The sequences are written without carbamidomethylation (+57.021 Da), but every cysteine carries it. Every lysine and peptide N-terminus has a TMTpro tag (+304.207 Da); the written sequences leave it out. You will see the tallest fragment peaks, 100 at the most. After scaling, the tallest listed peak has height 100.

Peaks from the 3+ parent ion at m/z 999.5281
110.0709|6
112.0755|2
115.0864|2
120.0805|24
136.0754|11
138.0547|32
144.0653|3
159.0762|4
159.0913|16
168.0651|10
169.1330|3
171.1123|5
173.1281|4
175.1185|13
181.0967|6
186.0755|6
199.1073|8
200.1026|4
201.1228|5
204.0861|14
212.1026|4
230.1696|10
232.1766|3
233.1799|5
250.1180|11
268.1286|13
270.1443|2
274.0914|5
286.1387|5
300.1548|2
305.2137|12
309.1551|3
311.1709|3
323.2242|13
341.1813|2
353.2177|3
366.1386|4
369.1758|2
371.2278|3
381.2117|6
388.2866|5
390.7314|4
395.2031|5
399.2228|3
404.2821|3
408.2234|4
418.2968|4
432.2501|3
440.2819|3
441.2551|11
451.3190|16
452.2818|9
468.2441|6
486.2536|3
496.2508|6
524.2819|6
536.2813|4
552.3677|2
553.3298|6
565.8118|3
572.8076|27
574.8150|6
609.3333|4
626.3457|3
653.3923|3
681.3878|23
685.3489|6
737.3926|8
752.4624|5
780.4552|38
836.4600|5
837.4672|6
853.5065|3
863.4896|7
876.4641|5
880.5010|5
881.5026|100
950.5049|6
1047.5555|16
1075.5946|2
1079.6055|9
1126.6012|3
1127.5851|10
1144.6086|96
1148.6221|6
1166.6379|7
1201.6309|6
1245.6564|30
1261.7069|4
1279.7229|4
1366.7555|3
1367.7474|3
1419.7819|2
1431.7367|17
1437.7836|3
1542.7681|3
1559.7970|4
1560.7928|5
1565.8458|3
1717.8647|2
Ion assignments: [(175.1185, "y(1) +R"), (395.2031, "y(3) +GY"), (496.2508, "y(4) +T"), (609.3333, "y(5) +L"), (737.3926, "y(6) +Q"), (836.4600, "y(7) +V"), (950.5049, "y(8) +N"), (1047.5555, "y(9) +P"), (524.2819, "y(9)^2"), (1144.6086, "y(10) +P"), (572.8076, "y(10)^2"), (1245.6564, "y(11) +T"), (1431.7367, "y(12) +W"), (1559.7970, "y(13) +Q"), (1717.8647, "y(15) +SA"), (452.2818, "b(1) +F"), (553.3298, "b(2) +T"), (681.3878, "b(3) +Q"), (780.4552, "b(4) +V"), (881.5026, "b(5) +T"), (1079.6055, "b(7) +PT"), (1166.6379, "b(8) +S"), (1279.7229, "b(9) +L"), (1366.7555, "b(10) +S"), (1437.7836, "b(11) +A"), (1565.8458, "b(12) +Q"), (1126.6012, "y(10)-18"), (1127.5851, "y(10)-17"), (1542.7681, "y(13)-17"), (863.4896, "b(5)-18"), (1148.6221, "b(8)-18"), (1261.7069, "b(9)-18"), (1419.7819, "b(11)-18"), (653.3923, "a(3)"), (752.4624, "a(4)"), (853.5065, "a(5)"), (159.0762, "SA internal"), (171.1123, "TP-28 internal"), (173.1281, "VT-28 internal"), (181.0967, "TP-18 internal"), (199.1073, "TP internal"), (200.1026, "AQ internal"), (201.1228, "VT internal"), (212.1026, "PN internal"), (268.1286, "PTS-18 internal"), (286.1387, "PTS internal"), (300.1548, "TPT internal"), (309.1551, "PPN internal"), (311.1709, "PNV internal"), (399.2228, "VTPT internal"), (408.2234, "PPNV internal"), (486.2536, "PTSLS internal"), (536.2813, "PPNVQ internal"), (120.0805, "immonium F"), (136.0754, "immonium Y"), (159.0913, "immonium W"), (305.2137, "whole tag"), (1367.7474, "b(10) M+1"), (1560.7928, "y(13) M+1")]
Possible peptides:
  FTQVTPTSLSAQWTPPNVQLTGYR, probability 99%
Mods: only the fixed ones; Elemental formula: C130[13C]7H211N33[15N]2O40; Theoretical neutral mass: 2995.5728 Da; Protein's organism: Homo sapiens; Observed mass: 2995.562 Da; Order not shown by the fragments: P6-T7, G22-Y23

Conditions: Source species: Homo sapiens. The proteins were cleaved with trypsin. Peptides were fragmented with HCD and the spectra were recorded on Orbitrap Exploris 480.